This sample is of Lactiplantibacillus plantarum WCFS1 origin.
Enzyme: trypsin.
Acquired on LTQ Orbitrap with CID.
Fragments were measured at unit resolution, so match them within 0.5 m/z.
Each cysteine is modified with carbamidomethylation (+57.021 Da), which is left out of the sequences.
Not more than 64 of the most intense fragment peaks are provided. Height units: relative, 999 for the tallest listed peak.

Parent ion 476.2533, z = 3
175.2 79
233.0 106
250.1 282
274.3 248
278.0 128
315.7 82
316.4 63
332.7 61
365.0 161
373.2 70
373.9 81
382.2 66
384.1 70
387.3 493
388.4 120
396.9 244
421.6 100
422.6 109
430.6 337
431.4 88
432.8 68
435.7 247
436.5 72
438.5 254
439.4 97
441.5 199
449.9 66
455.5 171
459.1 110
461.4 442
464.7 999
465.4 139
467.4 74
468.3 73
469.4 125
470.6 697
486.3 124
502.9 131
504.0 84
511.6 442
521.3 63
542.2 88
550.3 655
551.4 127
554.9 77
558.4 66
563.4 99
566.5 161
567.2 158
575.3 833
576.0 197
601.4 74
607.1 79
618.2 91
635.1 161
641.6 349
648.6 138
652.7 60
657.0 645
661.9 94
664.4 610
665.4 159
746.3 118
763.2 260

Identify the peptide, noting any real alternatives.
NYKNDKNYLVR
Confidence in the match: high, 99%

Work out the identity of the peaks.
y1 = 175.2, a2 = 250.1, y2 = 274.3, b2 = 278.0, y5 2+ = 332.7, b6-H2O 2+ = 373.2, b6 2+ = 382.2, y9 3+ = 384.1, y3 = 387.3, y3 isotope = 388.4, y6 2+ = 396.9, prec-H2O 3+ = 470.6, y8 2+ = 511.6, y4 = 550.3, y4 isotope = 551.4, y9 2+ = 575.3, b5 = 635.1, y10 2+ = 657.0, y5 = 664.4, y5 isotope = 665.4, b6 = 763.2

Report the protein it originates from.
Oligopeptide ABC transporter, substrate binding protein (oppA, F9UN51), residues 275 to 285.